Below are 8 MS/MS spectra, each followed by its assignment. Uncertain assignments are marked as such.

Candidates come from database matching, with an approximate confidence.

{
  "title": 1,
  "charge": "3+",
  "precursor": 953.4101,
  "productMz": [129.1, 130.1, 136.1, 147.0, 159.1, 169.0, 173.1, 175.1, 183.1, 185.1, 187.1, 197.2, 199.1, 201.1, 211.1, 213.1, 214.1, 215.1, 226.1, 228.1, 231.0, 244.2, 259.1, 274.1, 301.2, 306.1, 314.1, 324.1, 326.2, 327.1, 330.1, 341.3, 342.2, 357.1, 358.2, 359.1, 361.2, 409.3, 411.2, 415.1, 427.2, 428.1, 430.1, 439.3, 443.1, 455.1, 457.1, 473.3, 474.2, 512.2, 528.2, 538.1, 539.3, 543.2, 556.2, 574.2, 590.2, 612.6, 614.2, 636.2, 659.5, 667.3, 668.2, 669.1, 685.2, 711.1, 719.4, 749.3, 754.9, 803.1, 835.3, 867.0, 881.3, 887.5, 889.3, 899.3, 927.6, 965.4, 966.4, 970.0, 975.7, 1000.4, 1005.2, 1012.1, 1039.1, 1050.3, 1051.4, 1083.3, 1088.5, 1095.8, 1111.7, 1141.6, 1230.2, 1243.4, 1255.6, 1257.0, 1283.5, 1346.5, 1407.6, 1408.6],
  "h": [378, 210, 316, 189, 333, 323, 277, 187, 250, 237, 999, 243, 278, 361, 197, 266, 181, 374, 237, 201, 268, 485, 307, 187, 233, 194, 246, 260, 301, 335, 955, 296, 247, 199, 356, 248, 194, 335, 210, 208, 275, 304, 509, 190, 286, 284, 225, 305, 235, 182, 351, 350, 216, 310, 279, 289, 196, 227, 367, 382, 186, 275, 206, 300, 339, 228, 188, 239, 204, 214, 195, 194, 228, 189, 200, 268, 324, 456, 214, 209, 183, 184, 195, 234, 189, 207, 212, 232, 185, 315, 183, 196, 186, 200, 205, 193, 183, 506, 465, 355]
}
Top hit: TIDDEPVEET[Phospho]EIPCEISELYDNPK
Probability correct: 0.85
Runners-up: TIDDEPVEETEIPCEIS[Phospho]ELYDNPK, probability 0.10
The peaks do not settle the modification site.
Monoisotopic mass: 2857.2140 Da
From protein: Opalin (Opalin, Q7M750)
Position in protein: 59-82
Protein's organism: Mus musculus
Residues whose order the peaks leave open: T1-I2, D4-E5, P6-E8, E9-I12, P13-I16, S17-E18
Interpreted peaks, taking the likeliest candidate:
- 129.1: y1-H2O
- 136.1: imm(Y)
- 147.0: y1
- 187.1: a2
- 215.1: b2
- 226.1: y2-H2O
- 244.2: y2
- 330.1: b3
- 358.2: y3
- 427.2: b4-H2O
- 455.1: y4-H2O
- 473.3: y4
- 556.2: b5-H2O
- 574.2: b5
- 636.2: y5
- 749.3: y6
- 867.0: y15-H3PO4^2
- 899.3: b8
- 965.4: y8
- 966.4: y8 isotope
- 1000.4: a9
- 1407.6: y12
- 1408.6: y12 isotope

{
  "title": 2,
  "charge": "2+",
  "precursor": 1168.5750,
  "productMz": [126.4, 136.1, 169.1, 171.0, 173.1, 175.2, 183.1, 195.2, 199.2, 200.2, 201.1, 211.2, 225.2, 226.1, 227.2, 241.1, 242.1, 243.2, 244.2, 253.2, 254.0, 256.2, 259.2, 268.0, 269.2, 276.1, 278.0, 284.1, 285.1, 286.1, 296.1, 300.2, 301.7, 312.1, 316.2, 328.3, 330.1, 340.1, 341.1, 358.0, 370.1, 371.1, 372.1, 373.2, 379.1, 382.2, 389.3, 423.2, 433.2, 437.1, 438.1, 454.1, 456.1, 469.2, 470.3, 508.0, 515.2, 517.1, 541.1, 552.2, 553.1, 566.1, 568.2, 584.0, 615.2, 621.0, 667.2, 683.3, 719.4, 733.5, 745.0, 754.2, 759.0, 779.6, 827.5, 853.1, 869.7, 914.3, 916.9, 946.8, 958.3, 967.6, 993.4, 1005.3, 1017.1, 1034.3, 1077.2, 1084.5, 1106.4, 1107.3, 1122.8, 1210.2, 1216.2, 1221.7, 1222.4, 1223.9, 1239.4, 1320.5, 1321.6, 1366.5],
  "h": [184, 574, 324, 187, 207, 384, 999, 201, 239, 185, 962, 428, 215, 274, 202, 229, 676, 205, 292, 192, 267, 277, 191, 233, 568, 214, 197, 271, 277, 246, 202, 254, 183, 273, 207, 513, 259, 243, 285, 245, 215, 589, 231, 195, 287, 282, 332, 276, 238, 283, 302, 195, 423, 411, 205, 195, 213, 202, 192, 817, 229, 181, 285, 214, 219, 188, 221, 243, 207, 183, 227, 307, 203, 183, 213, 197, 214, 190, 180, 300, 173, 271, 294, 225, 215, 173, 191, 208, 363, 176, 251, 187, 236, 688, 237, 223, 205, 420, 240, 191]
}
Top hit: none found

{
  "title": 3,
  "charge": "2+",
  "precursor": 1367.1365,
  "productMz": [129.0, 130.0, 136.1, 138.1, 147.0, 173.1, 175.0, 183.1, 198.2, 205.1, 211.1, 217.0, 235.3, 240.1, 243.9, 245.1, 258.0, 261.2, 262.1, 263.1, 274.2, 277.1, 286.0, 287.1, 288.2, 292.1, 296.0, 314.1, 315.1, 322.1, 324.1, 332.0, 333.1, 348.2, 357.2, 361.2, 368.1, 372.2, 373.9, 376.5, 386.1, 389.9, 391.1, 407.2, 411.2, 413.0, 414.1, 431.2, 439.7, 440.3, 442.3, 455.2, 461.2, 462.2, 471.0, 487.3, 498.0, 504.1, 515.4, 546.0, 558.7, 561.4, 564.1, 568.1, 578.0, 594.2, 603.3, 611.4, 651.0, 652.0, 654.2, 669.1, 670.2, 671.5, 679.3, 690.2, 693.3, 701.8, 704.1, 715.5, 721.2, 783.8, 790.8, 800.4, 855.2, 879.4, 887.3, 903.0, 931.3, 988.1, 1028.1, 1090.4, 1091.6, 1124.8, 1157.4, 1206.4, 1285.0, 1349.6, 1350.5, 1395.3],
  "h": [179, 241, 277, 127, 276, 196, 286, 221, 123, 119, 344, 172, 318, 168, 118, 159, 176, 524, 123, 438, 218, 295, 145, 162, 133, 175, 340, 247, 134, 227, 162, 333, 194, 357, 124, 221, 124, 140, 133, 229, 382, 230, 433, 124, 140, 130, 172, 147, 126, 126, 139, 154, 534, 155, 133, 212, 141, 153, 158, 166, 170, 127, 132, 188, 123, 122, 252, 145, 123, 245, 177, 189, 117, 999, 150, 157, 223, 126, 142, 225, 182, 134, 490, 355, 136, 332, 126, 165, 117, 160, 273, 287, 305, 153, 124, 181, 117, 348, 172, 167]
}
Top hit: no confident match

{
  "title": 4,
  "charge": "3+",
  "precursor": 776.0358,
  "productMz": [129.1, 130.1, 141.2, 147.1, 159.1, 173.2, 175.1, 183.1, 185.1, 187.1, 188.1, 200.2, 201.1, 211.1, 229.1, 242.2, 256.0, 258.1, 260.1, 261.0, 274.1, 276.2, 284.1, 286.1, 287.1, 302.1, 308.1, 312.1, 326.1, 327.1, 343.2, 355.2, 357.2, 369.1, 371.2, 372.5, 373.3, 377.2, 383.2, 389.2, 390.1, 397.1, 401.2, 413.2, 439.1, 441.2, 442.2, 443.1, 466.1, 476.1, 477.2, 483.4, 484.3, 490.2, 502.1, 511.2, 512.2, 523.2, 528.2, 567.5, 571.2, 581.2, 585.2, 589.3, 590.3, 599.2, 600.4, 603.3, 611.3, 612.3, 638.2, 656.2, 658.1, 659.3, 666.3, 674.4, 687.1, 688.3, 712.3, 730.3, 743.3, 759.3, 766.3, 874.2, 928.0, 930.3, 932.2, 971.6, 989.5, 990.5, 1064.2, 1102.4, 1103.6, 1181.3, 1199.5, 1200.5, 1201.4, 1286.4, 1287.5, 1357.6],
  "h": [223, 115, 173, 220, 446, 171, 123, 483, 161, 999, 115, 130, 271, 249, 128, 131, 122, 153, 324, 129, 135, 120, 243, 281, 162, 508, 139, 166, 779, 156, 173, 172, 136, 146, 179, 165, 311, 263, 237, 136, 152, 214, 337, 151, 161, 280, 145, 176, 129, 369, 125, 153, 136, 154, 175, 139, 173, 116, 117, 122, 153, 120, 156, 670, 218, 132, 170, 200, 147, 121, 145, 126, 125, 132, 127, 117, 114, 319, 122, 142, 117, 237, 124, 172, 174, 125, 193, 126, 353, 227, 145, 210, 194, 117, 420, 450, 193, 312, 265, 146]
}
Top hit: no reliable match

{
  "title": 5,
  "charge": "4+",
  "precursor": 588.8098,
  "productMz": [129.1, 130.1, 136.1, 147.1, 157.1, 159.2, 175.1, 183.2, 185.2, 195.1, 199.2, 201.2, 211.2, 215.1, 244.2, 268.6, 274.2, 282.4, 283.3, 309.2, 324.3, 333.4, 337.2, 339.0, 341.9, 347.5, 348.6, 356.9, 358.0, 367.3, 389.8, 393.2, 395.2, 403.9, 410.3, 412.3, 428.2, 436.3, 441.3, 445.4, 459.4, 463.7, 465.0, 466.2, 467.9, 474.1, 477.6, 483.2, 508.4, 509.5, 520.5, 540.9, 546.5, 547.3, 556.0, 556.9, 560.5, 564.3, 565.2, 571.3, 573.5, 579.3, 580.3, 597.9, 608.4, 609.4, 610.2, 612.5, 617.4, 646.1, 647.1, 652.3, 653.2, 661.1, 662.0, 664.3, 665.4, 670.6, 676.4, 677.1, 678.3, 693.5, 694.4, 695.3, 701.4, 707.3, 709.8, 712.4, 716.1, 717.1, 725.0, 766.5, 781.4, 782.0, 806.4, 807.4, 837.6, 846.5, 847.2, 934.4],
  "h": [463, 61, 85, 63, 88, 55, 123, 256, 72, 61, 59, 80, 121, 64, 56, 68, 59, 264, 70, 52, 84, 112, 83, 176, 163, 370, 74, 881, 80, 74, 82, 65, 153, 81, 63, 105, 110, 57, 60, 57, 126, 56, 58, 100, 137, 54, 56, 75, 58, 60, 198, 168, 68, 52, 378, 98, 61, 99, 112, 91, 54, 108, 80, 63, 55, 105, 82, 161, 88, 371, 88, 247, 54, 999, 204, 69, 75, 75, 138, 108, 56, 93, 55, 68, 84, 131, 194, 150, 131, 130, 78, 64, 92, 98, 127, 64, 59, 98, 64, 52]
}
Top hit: KVAAGHELQPLAIVDQRPSS[Phospho]R
Probability correct: 0.85
Runners-up: KVAAGHELQPLAIVDQRPS[Phospho]SR, probability 0.10
The peaks do not settle the modification site.
Monoisotopic mass: 2351.2111 Da
From protein: Gap junction alpha-1 protein (Gja1, P23242)
Position in protein: 346-366
Protein's organism: Mus musculus
Residues whose order the peaks leave open: K1-E7, P10-A12, I13-S20
Interpreted peaks, taking the likeliest candidate:
- 157.1: y1-H2O
- 175.1: y1
- 211.2: b2-NH3
- 244.2: y2-H3PO4
- 341.9: y2 or y5^2
- 347.5: b7^2
- 356.9: y6-H3PO4^2
- 403.9: b8^2 or y10^3
- 410.3: b5-NH3
- 428.2: y4-H3PO4
- 547.3: b6-NH3
- 556.0: y10-H3PO4^2
- 608.4: b12^2
- 612.5: y11-H3PO4^2
- 661.1: y12-H3PO4^2 or y11^2
- 664.3: y5-H2O
- 676.4: b7-NH3
- 693.5: b7
- 694.4: b7 isotope
- 709.8: y12^2
- 712.4: y6-H3PO4
- 725.0: y13-H3PO4^2
- 806.4: b8
- 807.4: b8 isotope
- 934.4: b9

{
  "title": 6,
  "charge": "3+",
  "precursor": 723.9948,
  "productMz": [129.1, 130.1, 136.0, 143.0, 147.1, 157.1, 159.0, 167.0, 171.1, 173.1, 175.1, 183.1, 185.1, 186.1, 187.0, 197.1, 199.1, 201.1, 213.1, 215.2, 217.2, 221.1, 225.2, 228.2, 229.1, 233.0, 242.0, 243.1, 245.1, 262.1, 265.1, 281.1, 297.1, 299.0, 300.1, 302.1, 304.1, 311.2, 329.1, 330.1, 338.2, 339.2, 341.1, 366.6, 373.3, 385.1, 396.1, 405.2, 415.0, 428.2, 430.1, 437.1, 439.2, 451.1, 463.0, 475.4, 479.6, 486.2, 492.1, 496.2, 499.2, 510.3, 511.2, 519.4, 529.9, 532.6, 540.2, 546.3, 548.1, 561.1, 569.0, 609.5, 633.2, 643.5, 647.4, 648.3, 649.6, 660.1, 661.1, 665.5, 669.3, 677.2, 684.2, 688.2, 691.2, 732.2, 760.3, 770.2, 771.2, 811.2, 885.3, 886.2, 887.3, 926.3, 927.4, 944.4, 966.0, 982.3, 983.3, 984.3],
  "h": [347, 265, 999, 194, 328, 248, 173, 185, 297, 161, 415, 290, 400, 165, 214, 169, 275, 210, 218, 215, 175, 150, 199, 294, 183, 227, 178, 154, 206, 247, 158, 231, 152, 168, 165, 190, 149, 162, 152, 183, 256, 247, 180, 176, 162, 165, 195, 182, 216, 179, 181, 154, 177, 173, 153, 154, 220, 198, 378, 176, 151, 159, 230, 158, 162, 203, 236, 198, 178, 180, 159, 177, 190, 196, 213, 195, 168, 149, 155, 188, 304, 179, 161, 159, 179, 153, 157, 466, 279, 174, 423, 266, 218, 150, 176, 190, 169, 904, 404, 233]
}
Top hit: no reliable match

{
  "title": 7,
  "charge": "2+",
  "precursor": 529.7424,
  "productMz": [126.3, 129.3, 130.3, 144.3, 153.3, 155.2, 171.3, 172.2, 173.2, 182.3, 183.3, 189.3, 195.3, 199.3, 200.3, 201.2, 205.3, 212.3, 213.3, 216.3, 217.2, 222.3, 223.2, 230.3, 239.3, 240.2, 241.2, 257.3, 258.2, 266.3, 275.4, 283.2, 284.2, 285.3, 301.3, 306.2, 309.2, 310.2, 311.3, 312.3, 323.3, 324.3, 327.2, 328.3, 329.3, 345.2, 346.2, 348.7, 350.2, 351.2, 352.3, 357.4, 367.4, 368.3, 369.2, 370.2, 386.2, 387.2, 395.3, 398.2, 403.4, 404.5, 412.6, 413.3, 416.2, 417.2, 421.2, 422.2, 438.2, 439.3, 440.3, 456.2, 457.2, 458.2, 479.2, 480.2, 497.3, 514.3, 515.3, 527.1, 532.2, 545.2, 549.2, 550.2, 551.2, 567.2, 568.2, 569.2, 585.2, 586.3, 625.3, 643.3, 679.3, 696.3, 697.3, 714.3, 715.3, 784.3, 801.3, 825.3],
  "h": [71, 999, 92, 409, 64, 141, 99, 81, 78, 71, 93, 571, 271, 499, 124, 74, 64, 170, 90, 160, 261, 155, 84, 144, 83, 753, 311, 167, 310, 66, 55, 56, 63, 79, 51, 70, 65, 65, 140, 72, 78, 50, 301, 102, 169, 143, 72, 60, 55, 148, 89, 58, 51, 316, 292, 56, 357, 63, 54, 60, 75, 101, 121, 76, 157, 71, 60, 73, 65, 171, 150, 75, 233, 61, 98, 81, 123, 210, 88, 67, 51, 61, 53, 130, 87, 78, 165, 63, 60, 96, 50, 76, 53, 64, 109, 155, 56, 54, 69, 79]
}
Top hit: no reliable match

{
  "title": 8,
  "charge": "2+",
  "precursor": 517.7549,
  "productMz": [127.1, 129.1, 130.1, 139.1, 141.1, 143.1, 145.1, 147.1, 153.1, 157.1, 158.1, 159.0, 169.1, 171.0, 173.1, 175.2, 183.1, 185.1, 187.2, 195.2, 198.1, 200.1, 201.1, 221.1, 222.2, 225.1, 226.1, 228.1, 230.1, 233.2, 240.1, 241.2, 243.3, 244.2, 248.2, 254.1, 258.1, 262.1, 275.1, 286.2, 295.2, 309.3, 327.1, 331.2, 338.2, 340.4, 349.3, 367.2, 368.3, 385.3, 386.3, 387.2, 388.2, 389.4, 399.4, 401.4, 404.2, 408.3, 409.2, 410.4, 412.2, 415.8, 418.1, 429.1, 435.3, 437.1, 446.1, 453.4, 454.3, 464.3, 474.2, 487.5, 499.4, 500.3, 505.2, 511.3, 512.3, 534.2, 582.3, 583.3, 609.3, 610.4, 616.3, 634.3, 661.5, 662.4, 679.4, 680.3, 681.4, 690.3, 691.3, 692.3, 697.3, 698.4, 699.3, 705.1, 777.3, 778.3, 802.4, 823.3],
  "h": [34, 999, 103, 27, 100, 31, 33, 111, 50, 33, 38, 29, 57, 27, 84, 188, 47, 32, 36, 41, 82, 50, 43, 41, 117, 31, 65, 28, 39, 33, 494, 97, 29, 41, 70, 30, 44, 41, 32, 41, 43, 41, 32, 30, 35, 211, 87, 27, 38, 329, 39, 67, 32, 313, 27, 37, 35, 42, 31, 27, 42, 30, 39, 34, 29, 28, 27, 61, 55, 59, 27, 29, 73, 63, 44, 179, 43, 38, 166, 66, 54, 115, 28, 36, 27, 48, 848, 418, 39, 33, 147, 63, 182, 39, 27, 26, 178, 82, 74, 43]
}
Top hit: EKPAGS[Phospho]PIR
Probability correct: 0.99
Monoisotopic mass: 1033.4958 Da
From protein: MAP kinase-activating death domain protein (Madd, Q80U28)
Position in protein: 1261-1269
Protein's organism: Mus musculus
Residues whose order the peaks leave open: E1-K2, G5-S6, P7-I8
Interpreted peaks:
- 175.2: y1
- 230.1: a2
- 240.1: b2-H2O
- 258.1: b2
- 338.2: b3-NH3
- 340.4: y7-H3PO4^2
- 385.3: y3
- 386.3: y3 isotope
- 389.4: y7^2
- 408.3: b4-H2O
- 511.3: y5-H3PO4
- 512.3: y5-H3PO4 isotope
- 534.2: y4-H2O
- 582.3: y6-H3PO4
- 583.3: y6-H3PO4 isotope
- 609.3: y5
- 662.4: y6-H2O
- 679.4: y7-H3PO4
- 680.3: y6
- 681.4: y6 isotope
- 777.3: y7
- 778.3: y7 isotope

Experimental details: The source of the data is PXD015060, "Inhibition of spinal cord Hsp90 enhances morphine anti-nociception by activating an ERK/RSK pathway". This one is from Mus musculus. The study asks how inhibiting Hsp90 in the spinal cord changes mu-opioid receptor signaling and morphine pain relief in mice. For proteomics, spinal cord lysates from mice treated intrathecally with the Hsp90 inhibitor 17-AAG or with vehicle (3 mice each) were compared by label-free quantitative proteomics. The instrument used was Orbitrap Fusion Lumos. Fragments were measured at unit resolution, so match them within 0.5 m/z.